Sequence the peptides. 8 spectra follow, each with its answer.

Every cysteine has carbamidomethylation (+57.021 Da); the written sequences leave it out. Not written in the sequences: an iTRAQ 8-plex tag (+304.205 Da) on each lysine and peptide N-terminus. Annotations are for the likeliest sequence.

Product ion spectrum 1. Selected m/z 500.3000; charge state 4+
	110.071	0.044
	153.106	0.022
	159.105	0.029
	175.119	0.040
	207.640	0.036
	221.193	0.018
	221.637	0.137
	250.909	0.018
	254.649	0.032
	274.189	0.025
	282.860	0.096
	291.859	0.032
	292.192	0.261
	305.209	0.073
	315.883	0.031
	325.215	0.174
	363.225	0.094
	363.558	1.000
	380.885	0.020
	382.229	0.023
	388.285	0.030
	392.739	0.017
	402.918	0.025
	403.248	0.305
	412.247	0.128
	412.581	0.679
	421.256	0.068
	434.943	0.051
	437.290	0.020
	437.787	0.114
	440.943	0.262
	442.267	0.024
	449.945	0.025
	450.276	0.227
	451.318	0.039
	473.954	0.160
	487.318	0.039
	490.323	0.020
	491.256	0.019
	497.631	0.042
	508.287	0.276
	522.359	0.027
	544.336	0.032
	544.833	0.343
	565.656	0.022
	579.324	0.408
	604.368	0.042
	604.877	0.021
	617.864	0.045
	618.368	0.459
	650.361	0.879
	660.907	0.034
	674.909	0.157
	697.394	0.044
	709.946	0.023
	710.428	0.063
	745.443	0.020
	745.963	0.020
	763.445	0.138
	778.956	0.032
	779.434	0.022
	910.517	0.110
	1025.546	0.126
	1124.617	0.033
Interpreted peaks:
- b4^3, 363.558
- y6, 650.361
- b5^3, 412.581
- b5^2, 618.368
- y5, 579.324
- b4^2, 544.833
- y4, 508.287
- b2^3, 292.192
- b6^3, 450.276
- b3^3, 325.215
- b7^3, 473.954
- b6^2, 674.909
- y7, 763.445
- b1^2, 221.637
- y9, 1025.546
- b2^2, 437.787
- y8, 910.517
- whole tag, 305.209
- y3, 421.256
- b7^2, 710.428
- immonium H, 110.071
- b8^3, 497.631
- y1, 175.119
- b3^2, 487.318
- y10, 1124.617
- y11^2, 778.956
- y4^2, 254.649
- y2, 274.189
- b1, 442.267
- y7^2, 382.229
- y7-H2O, 745.443
- b8^2, 745.963
- y4-NH3, 491.256
What it could be: {"HKVDFIAASFVR": "99%"}
Formula: C79[13C]14H148N24[15N]2O22
Precursor mass error: +1.9 ppm
Protein match: Pyruvate kinase (PK3, Q2TSW8)
Order not fixed by the main ion series: none

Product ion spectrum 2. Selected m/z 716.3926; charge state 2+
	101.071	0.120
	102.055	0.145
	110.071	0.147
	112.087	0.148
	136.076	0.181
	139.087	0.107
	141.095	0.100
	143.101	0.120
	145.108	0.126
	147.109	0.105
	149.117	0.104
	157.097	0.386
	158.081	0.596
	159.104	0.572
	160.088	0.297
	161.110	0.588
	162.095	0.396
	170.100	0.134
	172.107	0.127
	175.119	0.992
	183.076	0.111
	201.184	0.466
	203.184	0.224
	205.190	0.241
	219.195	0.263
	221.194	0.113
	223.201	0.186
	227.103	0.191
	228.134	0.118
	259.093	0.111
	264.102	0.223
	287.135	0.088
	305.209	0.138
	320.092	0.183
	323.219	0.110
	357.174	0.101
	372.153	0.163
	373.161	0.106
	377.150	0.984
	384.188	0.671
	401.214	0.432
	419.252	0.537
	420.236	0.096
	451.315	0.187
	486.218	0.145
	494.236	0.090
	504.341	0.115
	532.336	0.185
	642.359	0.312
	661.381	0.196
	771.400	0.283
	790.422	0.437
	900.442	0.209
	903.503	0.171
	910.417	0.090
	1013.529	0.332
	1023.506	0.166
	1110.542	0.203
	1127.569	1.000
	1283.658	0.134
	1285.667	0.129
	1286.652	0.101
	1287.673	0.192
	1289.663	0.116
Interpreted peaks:
- y1, 175.119
- y3-NH3, 384.188
- b1, 419.252
- b4, 790.422
- y3, 401.214
- y8, 1013.529
- y5, 642.359
- y6, 771.400
- y7, 900.442
- b3, 661.381
- b2, 532.336
- b5, 903.503
- immonium R-NH3, 112.087
- immonium E, 102.055
- immonium Q, 101.071
- a2, 504.341
- y2-NH3, 287.135
What it could be: {"NLEELQPER": "99%"}
Formula: C54[13C]7H102N17[15N]O21
Precursor mass error: +2.4 ppm
Protein match: Zinc finger ZPR1-type domain-containing protein (PTTT1_LOCUS27904, A0A8J9SY57)
Order not fixed by the main ion series: P7-E8

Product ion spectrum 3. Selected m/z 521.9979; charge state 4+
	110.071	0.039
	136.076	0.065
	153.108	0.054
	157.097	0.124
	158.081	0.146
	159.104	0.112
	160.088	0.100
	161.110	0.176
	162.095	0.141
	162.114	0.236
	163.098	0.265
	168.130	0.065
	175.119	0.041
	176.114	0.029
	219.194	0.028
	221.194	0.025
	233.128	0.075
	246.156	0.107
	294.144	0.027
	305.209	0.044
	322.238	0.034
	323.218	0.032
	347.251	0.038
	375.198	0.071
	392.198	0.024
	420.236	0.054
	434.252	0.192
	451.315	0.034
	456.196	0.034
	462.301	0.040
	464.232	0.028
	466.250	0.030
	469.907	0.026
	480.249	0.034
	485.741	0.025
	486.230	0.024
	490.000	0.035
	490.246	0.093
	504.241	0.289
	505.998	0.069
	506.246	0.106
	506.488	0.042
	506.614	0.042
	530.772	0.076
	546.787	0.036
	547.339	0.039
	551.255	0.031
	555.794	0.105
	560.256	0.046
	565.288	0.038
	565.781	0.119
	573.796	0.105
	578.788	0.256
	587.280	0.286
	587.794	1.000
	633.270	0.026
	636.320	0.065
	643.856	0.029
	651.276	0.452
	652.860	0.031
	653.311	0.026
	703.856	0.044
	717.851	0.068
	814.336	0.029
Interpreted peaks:
- b7^2, 587.794
- y5, 651.276
- y4, 504.241
- y5-CH4SO, 587.280
- b7-H2O^2, 578.788
- b1, 434.252
- y2, 246.156
- parent-CH4SO^4+i, 506.246
- b6^2, 530.772
- y3, 375.198
- parent-CH4SO^4, 505.998
- b9^2, 717.851
- immonium Y, 136.076
- b8^2, 636.320
- y1, 175.119
- b2, 547.339
- immonium H, 110.071
- y7^2, 456.196
- b5^2, 480.249
- y6, 814.336
- y5-H2O, 633.270
- y4-H2O, 486.230
What it could be: {"EIQM(+15.99)HTNPYM(+15.99)EEAR": "99%"}
Formula: C80[13C]7H137N24[15N]O30S2
Precursor mass error: +0.7 ppm
Protein match: Uncharacterized protein (PHATRDRAFT_50175, B7GD72)
Order not fixed by the main ion series: Q3-H5

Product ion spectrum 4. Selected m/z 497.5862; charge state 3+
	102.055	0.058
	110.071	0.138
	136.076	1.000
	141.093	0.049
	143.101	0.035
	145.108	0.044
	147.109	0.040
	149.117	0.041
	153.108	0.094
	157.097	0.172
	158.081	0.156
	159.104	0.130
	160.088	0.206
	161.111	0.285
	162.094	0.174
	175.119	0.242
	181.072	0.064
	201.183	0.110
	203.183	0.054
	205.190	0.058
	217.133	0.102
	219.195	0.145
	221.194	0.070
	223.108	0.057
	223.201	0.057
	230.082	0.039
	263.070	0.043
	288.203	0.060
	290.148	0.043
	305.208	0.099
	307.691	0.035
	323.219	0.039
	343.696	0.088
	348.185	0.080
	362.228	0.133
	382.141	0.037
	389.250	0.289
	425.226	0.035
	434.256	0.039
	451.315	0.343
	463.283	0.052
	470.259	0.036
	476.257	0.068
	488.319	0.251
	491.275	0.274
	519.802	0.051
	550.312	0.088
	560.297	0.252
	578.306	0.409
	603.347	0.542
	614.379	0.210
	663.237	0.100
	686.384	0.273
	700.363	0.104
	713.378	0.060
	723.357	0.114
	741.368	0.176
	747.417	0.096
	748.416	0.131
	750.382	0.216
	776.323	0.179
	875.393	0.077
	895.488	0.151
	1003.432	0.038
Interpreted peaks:
- immonium Y, 136.076
- y5, 603.347
- b3, 578.306
- y3, 389.250
- b2, 491.275
- y6-CH4SO, 686.384
- b3-H2O, 560.297
- y4, 488.319
- y1, 175.119
- y6, 750.382
- b4, 741.368
- b1, 362.228
- b4-H2O, 723.357
- a3, 550.312
- parent-CH4SO^3, 476.257
- a4, 713.378
- y2, 288.203
- immonium E, 102.055
- a2, 463.283
- int(M(+15.99)D), 263.070
- b6, 1003.432
What it could be: {"GESYM(+15.99)DVTLR": "99%"}
Formula: C56[13C]7H103N16[15N]O22S
Precursor mass error: -1.5 ppm
Protein match: Bifunctional 6-phosphofructo-2-kinase (PF2K1, B7FPH5)
Order not fixed by the main ion series: none

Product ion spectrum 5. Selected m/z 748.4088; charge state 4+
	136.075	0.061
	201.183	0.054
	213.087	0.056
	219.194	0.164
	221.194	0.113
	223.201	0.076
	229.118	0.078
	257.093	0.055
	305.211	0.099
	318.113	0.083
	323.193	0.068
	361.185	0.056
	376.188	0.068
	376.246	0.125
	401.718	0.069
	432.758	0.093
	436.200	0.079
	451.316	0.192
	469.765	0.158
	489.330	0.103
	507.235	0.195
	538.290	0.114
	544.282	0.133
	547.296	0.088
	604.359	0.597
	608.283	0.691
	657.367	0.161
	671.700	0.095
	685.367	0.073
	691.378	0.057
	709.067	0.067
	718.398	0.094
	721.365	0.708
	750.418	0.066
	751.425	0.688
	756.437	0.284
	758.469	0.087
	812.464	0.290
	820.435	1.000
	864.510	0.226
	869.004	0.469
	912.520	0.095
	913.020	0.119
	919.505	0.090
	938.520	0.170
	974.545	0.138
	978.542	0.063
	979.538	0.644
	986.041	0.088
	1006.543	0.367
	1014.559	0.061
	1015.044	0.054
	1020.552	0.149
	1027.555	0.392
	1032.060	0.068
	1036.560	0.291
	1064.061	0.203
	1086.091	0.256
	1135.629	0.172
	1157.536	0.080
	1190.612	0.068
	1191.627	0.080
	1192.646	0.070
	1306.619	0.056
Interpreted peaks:
- y7, 820.435
- y6, 721.365
- y5, 608.283
- b4, 751.425
- b6, 979.538
- b3, 604.359
- b10^2, 869.004
- b13-H2O^2, 1027.555
- y15^2, 1006.543
- b13^2, 1036.560
- b9^2, 812.464
- y7-CH4SO, 756.437
- b14^2, 1086.091
- b5, 864.510
- y16^2, 1064.061
- y4, 507.235
- b15^2, 1135.629
- y6-CH4SO, 657.367
- y9, 1020.552
- y15-CH4SO^2, 974.545
- y5-CH4SO, 544.282
- b1, 376.246
- b11^2+i, 913.020
- b2, 489.330
- whole tag, 305.211
- b11^2, 912.520
- y8, 919.505
- b12^2, 986.041
- int(PDKL), 758.469
- b8, 1191.627
- y3, 436.200
- int(LD), 229.118
- y7-H2O^2, 401.718
- y16-CH4SO^2, 1032.060
- int(LDF), 376.188
- y11-CH4SO, 1190.612
- y6^2, 361.185
- int(DP), 213.087
What it could be: {"ALDFIDPDKLSM(+15.99)TVVLTAM(+15.99)NR": "99%"}
Formula: C117[13C]14H220N32[15N]2O40S2
Precursor mass error: -0.6 ppm
Protein match: Amine oxidase (PTTT1_LOCUS12272, A0A8J9X259)
Order not fixed by the main ion series: P7-D8, M19-R21

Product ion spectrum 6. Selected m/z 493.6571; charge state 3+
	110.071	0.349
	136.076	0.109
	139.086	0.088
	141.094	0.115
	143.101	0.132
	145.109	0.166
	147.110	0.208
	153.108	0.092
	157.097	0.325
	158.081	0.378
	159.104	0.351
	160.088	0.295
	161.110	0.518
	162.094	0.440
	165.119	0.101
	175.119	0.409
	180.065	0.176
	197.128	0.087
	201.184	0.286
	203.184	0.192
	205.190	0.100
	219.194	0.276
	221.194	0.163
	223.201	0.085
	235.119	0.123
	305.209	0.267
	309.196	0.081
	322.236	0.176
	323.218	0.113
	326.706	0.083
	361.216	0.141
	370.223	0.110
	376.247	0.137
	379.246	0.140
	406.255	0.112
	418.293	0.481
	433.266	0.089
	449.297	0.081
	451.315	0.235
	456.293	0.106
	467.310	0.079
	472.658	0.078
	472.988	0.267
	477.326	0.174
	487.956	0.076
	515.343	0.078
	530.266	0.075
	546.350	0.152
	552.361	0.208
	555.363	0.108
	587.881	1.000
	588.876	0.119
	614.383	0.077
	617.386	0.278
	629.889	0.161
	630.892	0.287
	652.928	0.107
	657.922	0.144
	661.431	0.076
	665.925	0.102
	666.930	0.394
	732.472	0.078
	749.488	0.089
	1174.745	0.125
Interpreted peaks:
- y1, 175.119
- b4, 617.386
- whole tag, 305.209
- y8^2, 552.361
- b3, 546.350
- b1, 376.247
- b8^2, 652.928
- y4, 749.488
- b2, 433.266
- y6^2, 467.310
- y7-NH3^2, 515.343
- y4-NH3, 732.472
- y3-NH3, 661.431
What it could be: {"AGLALAAKR": "90%"}
Formula: C52[13C]14H119N19[15N]2O16
Precursor mass error: -4.0 ppm
Protein match: Uncharacterized protein (PTTT1_LOCUS18687, A0A8J9T1Q0)
Order not fixed by the main ion series: A6-K8

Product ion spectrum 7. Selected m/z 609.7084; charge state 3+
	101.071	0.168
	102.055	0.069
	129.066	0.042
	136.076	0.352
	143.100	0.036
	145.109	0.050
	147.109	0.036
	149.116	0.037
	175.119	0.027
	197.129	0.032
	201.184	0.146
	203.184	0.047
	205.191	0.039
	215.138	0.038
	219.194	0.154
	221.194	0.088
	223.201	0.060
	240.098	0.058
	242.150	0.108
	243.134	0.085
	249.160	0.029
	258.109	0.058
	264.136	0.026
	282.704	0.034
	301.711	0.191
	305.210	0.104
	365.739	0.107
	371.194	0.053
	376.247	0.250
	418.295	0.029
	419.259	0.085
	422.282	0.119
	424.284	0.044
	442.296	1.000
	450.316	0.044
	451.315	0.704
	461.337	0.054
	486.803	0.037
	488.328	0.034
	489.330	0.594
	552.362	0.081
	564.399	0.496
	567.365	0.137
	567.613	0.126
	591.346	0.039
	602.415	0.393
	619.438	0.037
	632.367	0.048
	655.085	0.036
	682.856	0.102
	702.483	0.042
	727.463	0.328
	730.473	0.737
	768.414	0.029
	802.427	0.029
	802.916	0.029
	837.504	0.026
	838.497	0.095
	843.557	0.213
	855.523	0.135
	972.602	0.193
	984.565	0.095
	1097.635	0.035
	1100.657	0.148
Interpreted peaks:
- b4, 730.473
- y1, 451.315
- b2, 489.330
- y2, 564.399
- b3, 602.415
- immonium Y, 136.076
- y3, 727.463
- b1, 376.247
- b5, 843.557
- b6, 972.602
- immonium Q, 101.071
- b7, 1100.657
- y4, 855.523
- int(LQ), 242.150
- whole tag, 305.210
- y5, 984.565
- y4-NH3, 838.497
- int(LE), 243.134
- immonium E, 102.055
- int(EQ-H2O), 240.098
- int(EQ), 258.109
- a2, 461.337
- int(QLE), 371.194
- a4, 702.483
- int(LE-CO), 215.138
- y6, 1097.635
- y2^2, 282.704
- y4-H2O, 837.504
What it could be: {"AILQLEQYLK": "99%"}
Formula: C71[13C]14H143N19[15N]2O22
Precursor mass error: -5.1 ppm
Protein match: Uncharacterized protein (PHATRDRAFT_44394, B7FTY4)
Order not fixed by the main ion series: none

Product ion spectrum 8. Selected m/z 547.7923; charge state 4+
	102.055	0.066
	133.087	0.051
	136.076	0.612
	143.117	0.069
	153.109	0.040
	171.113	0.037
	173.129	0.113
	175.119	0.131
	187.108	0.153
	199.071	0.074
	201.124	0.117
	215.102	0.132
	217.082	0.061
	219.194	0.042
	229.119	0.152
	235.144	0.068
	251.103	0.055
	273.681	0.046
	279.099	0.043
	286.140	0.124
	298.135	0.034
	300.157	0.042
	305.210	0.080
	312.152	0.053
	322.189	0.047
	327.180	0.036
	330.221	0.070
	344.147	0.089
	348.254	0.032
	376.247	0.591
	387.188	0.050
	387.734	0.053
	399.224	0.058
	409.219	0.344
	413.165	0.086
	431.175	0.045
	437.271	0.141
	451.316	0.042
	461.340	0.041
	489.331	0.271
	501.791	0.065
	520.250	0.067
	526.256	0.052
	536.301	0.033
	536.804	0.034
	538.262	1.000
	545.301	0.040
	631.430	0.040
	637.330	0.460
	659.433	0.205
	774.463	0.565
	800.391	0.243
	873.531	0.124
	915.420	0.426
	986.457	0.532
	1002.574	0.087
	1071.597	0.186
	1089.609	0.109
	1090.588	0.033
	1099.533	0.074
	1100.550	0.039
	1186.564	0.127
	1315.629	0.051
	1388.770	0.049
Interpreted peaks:
- y4, 538.262
- immonium Y, 136.076
- b1, 376.247
- b5, 774.463
- y8, 986.457
- y5, 637.330
- y7, 915.420
- y3, 409.219
- b2, 489.331
- y6, 800.391
- b4, 659.433
- b8-H2O, 1071.597
- int(DV-CO), 187.108
- int(ID), 229.119
- int(DV), 215.102
- y1, 175.119
- y10, 1186.564
- b6, 873.531
- int(GID), 286.140
- int(SI), 201.124
- int(SI-CO), 173.129
- b8, 1089.609
- int(DVE), 344.147
- b7, 1002.574
- whole tag, 305.210
- y9, 1099.533
- int(ES-H2O), 199.071
- int(LG-CO), 143.117
- y4-H2O, 520.250
- immonium E, 102.055
- int(ES), 217.082
- int(LGID), 399.224
- int(DY-CO), 251.103
- y11, 1315.629
- int(SIAD), 387.188
- b11, 1388.770
- y2, 322.189
- int(DVES), 431.175
- int(DY), 279.099
- int(IAD), 300.157
- a2, 461.340
- int(LG), 171.113
- a1, 348.254
What it could be: {"ALGIDVESIADYVESFR": "99%"}
Formula: C91[13C]7H154N23[15N]O32
Precursor mass error: +1.6 ppm
Protein match: aspartate--tRNA ligase (PTTT1_LOCUS7921, A0A8J9TF93)
Order not fixed by the main ion series: G3-I4

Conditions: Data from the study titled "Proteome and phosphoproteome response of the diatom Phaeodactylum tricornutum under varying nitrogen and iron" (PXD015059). Sampled organism(s): Phaeodactylum tricornutum. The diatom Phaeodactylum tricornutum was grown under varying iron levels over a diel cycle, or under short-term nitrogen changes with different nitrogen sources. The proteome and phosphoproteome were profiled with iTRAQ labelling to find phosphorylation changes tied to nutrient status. Proteolytic enzyme: trypsin. The measurements were made on LTQ Orbitrap Velos.